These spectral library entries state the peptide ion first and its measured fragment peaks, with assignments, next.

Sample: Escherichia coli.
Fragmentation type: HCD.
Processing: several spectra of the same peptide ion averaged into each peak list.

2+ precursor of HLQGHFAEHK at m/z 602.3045
[110.0714,100%][H immonium] [112.0870,2%] [120.0809,2%][F immonium] [129.1024,14%][y1-H2O] [130.0864,7%][y1-NH3]
[131.1181,1%] [136.0619,9%] [138.0663,7%] [147.1130,13%][y1] [156.0769,8%]
[158.0926,3%] [166.0612,2%] [167.0930,2%][int GH-CO] [175.1191,11%] [178.1340,8%]
[195.0880,3%][int GH] [197.1286,4%] [202.1088,1%] [206.1289,3%] [221.1036,3%]
[223.1555,53%][a2] [234.1239,1%] [239.1140,1%][int EH-CO] [242.1501,2%][int LQ] [248.1508,2%]
[249.0984,3%][int EH-H2O] [251.1504,39%][b2] [266.1613,11%][y2-H2O] [267.1088,5%][int EH] [284.1718,17%][y2]
[285.1348,2%][int HF] [287.1488,3%][b5^2] [305.1356,1%] [306.1197,3%] [323.1464,5%][int QGH]
[338.1455,2%][int AEH] [342.1558,3%][int GHF] [344.1716,2%] [360.6826,3%][b6^2] [361.1986,15%][b3-H2O]
[379.2091,3%][b3] [395.2041,3%][y3-H2O] [396.2018,3%][b7^2] [408.2352,2%][a4] [413.2116,3%][y3]
[425.1928,2%] [436.2304,4%][b4] [442.2197,2%] [453.1887,3%] [457.2198,2%]
[460.7225,3%][b8^2] [466.2410,2%][y4-H2O] [470.2152,3%][int QGHF] [470.2728,10%] [484.2520,6%][y4]
[503.2251,1%] [524.2250,4%] [538.2865,25%] [541.2526,4%] [542.2365,4%]
[545.2949,4%][a5] [573.2893,6%][b5] [583.2999,3%] [613.3097,2%][y5-H2O] [631.3199,6%][y5]
[642.3011,2%] [651.3003,1%] [652.2857,2%] [653.2689,6%] [654.3379,2%]
[670.2949,7%] [679.2962,2%] [692.3631,3%][a6] [697.3068,2%] [720.3579,4%][b6]
[762.3350,2%] [763.4013,2%][a7] [768.3799,3%][y6] [783.3783,4%] [790.3312,2%]
[791.3979,5%][b7] [807.3638,3%] [808.3426,3%] [825.3998,7%][y7] [892.4446,4%][a8]
[918.4256,3%] [920.4373,12%][b8] [935.4496,5%][y8-H2O] [936.4354,11%][y8-NH3] [953.4603,6%][y8]
[1066.5444,6%][y9]
Posterior probability: 0.99

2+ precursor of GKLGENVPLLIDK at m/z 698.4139
[101.0716,7%] [102.0556,5%][E immonium] [110.0719,8%] [115.0871,4%] [120.0813,21%]
[129.1027,100%][y1-H2O] [130.0868,14%][y1-NH3] [136.0761,20%] [139.0870,3%] [141.1026,7%]
[143.1179,3%][int LG-CO] [147.1132,29%][y1] [169.0976,11%][b2-NH3] [171.1131,4%][int LG] [175.1195,26%]
[183.1133,3%] [183.1497,5%][int PL-CO] [186.0882,2%] [186.1242,64%][b2] [187.0717,4%][int GE]
[197.1654,5%] [199.1810,12%] [200.1398,4%] [201.1240,21%][int ID-CO] [211.1445,13%][int PL]
[215.1392,3%] [226.1191,8%] [229.1188,14%][int ID] [244.1300,7%][y2-H2O] [262.1404,47%][y2]
[270.1816,6%] [281.1979,27%][b3-H2O] [282.1812,4%][b3-NH3] [299.2084,25%][b3] [300.1571,3%][int LGE]
[324.2290,20%][int PLL] [356.2304,5%][b4] [372.1896,4%] [375.2248,24%][y3] [409.3186,6%]
[437.3130,8%][int PLLI] [485.2741,9%][b5] [488.3101,15%][y4] [513.2687,7%] [552.3420,12%][int PLLID]
[599.3164,4%][b6] [601.3930,10%][y5] [670.3963,8%] [680.3709,4%][b7-H2O] [681.3586,8%][b7-NH3]
[797.5160,8%][y7] [908.5244,11%][b9] [911.5584,12%][y8] [1021.6072,14%][b10] [1040.6022,6%][y9]
[1097.6228,38%][y10] [1134.6919,7%][b11] [1210.7083,24%][y11] [1249.7198,4%][b12]
Posterior probability: 0.99

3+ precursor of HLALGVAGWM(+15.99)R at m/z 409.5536
[120.0811,27%] [125.0961,7%] [129.1026,22%] [130.0653,23%] [130.0866,20%]
[130.0957,4%] [132.0810,22%] [136.0760,15%] [136.0848,3%] [141.1021,5%]
[142.0651,4%] [143.1177,9%] [144.0804,6%] [147.1129,18%] [155.1184,4%]
[157.0966,5%] [157.1334,10%] [158.0923,10%][y1-NH3] [159.0919,32%][W immonium] [169.1337,4%]
[170.0602,47%] [172.1086,6%] [173.1287,10%] [175.0865,10%] [175.1053,3%]
[175.1192,43%][y1] [181.1336,5%] [183.1125,7%] [185.1646,8%] [187.0866,8%]
[187.1073,6%] [187.1445,7%] [197.1283,3%] [199.1806,6%] [200.1435,4%]
[201.1237,7%] [203.0815,32%] [209.1408,4%] [210.0255,4%] [212.0404,4%]
[213.1592,5%] [216.1186,3%] [223.1551,7%][a2] [225.0989,6%] [225.1606,4%]
[227.1543,5%] [229.1188,4%] [232.1401,4%] [237.1339,4%] [245.0923,100%]
[251.1502,10%][b2] [253.0928,11%] [254.1483,4%] [255.1484,13%] [258.1576,4%][y2-CH4SO]
[271.1769,14%] [272.1753,9%] [283.1428,4%] [286.1392,4%] [288.2025,28%]
[294.1826,3%] [304.1752,3%][b3-H2O] [306.1582,4%] [308.1705,5%] [322.1549,4%][y2]
[322.1881,4%][b3] [333.1887,16%] [348.1646,4%] [349.6819,16%] [353.1666,4%]
[360.1187,22%] [366.1769,6%] [379.2075,4%] [385.1509,4%] [387.2712,28%]
[398.1861,4%] [407.1962,6%] [431.1573,3%] [444.2298,7%][y3-CH4SO] [458.3089,44%]
[462.2310,28%] [463.7386,5%] [464.3015,4%][a5] [484.2198,3%] [490.2628,5%]
[492.2929,12%][b5] [501.2550,12%][y4-CH4SO] [561.2986,27%] [565.2562,6%][y4] [572.2928,15%][y5-CH4SO]
[573.3392,25%] [574.3347,9%] [589.3198,3%] [591.3572,5%][b6] [636.2885,5%][y5]
[636.3792,4%] [698.3619,9%] [707.4075,4%] [813.3889,5%] [836.3984,3%]
Posterior probability: 0.95

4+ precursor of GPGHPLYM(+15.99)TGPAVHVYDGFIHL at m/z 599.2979
[102.0554,8%] [104.0531,19%][M immonium] [110.0716,100%][H immonium] [120.0811,54%][F immonium] [127.0867,14%][a2]
[129.1023,14%] [130.0863,5%] [136.0758,38%][Y immonium] [147.1128,9%] [155.0813,6%][b2]
[155.1177,9%] [158.1007,8%] [159.0916,5%] [169.0976,5%] [171.1128,3%]
[172.1083,6%] [173.1288,5%] [175.1194,15%] [183.1494,12%] [185.1657,4%]
[195.0879,6%] [197.1289,7%] [199.1800,3%] [201.1235,8%] [203.1213,38%]
[211.1444,8%] [214.1550,12%] [215.1390,13%] [219.1164,33%] [223.1553,5%]
[231.1168,18%] [233.1652,4%] [235.1177,4%] [247.1111,12%] [251.1504,13%][y2-H2O]
[258.0904,15%] [269.1608,38%][y2] [296.1957,7%] [314.2087,5%] [345.2245,12%]
[346.1799,7%] [347.6875,9%] [349.1615,14%][b4] [361.6839,5%][b7^2] [403.2032,14%]
[421.2058,7%] [460.2510,8%] [465.2822,7%] [478.2549,36%] [494.2502,11%]
[502.2529,4%] [550.7799,8%][y9^2] [559.2977,12%][b6] [562.7784,9%] [570.7787,9%]
[578.3207,10%] [578.6480,10%] [578.7965,4%] [586.3358,8%][y5] [590.3246,14%]
[684.3590,18%][y12^2] [698.4212,21%] [701.3612,7%][y6] [706.3268,6%] [712.8687,12%][y13^2]
[722.3598,15%][b7] [726.3875,14%] [734.3811,11%] [763.3923,12%][y14^2] [775.9211,19%]
[777.3576,23%] [783.9169,16%] [830.4391,8%] [864.4244,16%][y7] [939.4883,8%]
[955.4990,20%] [963.4881,8%][y8] [987.4896,31%] [1003.4866,19%] [1100.5515,12%][y9]
[1124.5510,6%] [1257.6190,4%]
Posterior probability: 0.99

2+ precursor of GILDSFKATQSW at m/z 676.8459
[101.0721,11%][Q immonium] [102.0562,7%] [104.0541,5%] [110.0724,12%] [115.0877,5%]
[116.0718,5%] [120.0819,54%][F immonium] [129.1033,41%] [130.0662,5%] [130.0874,7%]
[136.0767,16%] [143.1190,100%][a2] [147.1139,13%] [155.0827,8%][int AT-H2O] [157.1347,4%]
[159.0927,22%][W immonium] [169.1347,5%] [171.1141,58%][b2] [173.0935,5%][int AT] [175.1206,17%]
[183.1142,5%] [183.1507,8%] [185.0935,7%] [185.1663,11%] [186.1251,5%]
[188.0721,60%] [197.1299,8%] [199.1819,5%][int IL-CO] [200.1408,5%][int KA] [201.1248,15%][int LD-CO]
[205.0987,55%][y1] [211.1457,7%] [213.0883,4%] [213.1612,7%] [215.1406,13%]
[216.0995,6%][int QS] [217.1360,12%] [226.1202,9%] [227.1768,4%][int IL] [228.1361,7%]
[229.1201,15%][int LD] [230.1154,8%][int TQ] [235.1466,6%] [239.1770,5%] [242.6675,8%]
[243.1358,8%] [244.1319,6%] [246.1256,6%] [249.1619,4%] [258.1465,4%]
[270.1104,8%] [274.1207,5%][y2-H2O] [276.1726,5%][int FK] [284.1993,10%][b3] [292.1314,54%][y2]
[316.1529,6%][int LDS] [331.1637,9%] [337.2265,7%] [365.2228,7%] [385.1394,9%]
[388.1855,4%][int ATQS] [391.2012,6%] [402.1795,5%][y3-H2O] [423.2329,7%] [481.2435,9%]
[484.3284,23%] [485.2571,13%] [516.2816,5%] [530.2294,11%] [549.2700,7%]
[585.3774,13%] [605.3330,6%] [650.3208,5%] [662.3542,6%] [700.4035,11%]
[720.3748,12%][y6] [743.3580,7%] [750.3869,5%] [763.3988,5%] [778.3816,5%]
[815.4346,7%][b8-NH3] [832.4609,8%][b8] [845.4560,9%] [865.4128,4%] [867.4456,9%][y7]
[872.4539,16%] [891.4619,6%] [909.0050,10%] [915.4964,4%][b9-H2O] [933.5103,6%][b9]
[954.4748,15%][y8] [969.5059,11%] [978.4965,5%] [1002.4186,10%] [1043.5612,4%][b10-H2O]
[1051.5009,8%][y9-H2O] [1052.4847,6%][y9-NH3] [1061.5686,6%][b10] [1069.5023,18%][y9] [1182.5852,9%][y10]
Posterior probability: 0.99